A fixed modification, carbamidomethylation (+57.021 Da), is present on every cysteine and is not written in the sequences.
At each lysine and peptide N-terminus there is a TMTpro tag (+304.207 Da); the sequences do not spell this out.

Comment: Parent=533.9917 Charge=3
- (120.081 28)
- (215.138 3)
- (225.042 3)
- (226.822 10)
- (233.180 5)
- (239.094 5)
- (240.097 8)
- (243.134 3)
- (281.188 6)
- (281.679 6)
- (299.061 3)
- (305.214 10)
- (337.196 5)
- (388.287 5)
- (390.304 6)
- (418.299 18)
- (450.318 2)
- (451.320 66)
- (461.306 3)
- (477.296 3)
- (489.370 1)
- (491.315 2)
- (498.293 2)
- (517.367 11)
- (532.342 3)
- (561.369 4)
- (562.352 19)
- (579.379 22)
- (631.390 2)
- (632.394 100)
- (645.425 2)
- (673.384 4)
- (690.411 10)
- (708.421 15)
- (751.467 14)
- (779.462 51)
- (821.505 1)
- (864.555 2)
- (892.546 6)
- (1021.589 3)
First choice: LVDFLEQK (confident, 99%)
Calculated monoisotopic mass: 1598.9529 Da | Bond coverage: 7 of 7 | Source protein: ATP-dependent RNA helicase (deaD, Q6MN50) | Location: 174-181 | Species: Bdellovibrio bacteriovorus
Peak annotations: y1 at 451.320, y2 at 579.379, y3 at 708.421, y4 at 821.505, b1 at 418.299, b2 at 517.367, b3 at 632.394, b4 at 779.462, b5 at 892.546, b6 at 1021.589, y2-H2O at 561.369, y2-NH3 at 562.352, y2-NH3 2+ at 281.679, y3-H2O at 690.411, a1 at 390.304, a2 at 489.370, a4 at 751.467, a5 at 864.555, LE-CO internal at 215.138, LE internal at 243.134, imm(F) at 120.081, cleaved tag at 305.214

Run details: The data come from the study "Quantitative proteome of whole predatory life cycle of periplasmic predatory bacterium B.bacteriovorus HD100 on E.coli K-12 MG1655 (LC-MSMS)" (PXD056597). The sample originates from Bdellovibrio bacteriovorus HD100. Conditions of this sample: strain: HD100 and K-12 MG1655; material: cell pellet; genotype: wild type; medium: Ca/HEPES buffer. The protease here was trypsin. The instrument in this experiment was Orbitrap Fusion Lumos.